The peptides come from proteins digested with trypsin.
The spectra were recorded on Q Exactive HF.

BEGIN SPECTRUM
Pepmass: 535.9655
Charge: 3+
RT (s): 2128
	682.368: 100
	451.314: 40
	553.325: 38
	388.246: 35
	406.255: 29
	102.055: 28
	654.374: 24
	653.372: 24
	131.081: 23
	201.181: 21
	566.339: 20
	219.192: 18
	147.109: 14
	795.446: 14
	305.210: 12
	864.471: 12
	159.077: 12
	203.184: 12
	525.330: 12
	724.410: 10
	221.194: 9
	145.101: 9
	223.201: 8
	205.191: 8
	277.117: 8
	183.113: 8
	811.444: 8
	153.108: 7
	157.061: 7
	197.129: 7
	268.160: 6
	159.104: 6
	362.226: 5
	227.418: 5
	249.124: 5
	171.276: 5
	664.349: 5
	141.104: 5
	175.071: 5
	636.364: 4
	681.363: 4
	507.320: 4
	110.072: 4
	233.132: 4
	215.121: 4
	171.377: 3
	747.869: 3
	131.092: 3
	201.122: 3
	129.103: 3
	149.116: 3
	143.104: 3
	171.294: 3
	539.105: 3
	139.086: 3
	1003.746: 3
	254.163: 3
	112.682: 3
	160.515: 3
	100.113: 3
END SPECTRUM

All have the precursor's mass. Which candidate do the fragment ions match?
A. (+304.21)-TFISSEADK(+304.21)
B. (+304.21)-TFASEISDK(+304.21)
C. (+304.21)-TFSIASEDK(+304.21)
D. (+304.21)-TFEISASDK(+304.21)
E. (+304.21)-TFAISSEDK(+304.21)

(D)

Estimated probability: 99%
Labelled peaks:
102.055,imm(E)
131.081,int. SA-CO
159.077,int. SA
183.113,int. IS-H2O
201.122,int. IS
249.124,int. FE-CO
277.117,int. FE
305.210,intact tag
406.255,b1
451.314,y1
525.330,a2
553.325,b2
566.339,y2
653.372,y3
654.374,a3
664.349,b3-H2O
682.368,b3
724.410,y4
795.446,b4
811.444,y5
864.471,b5-H2O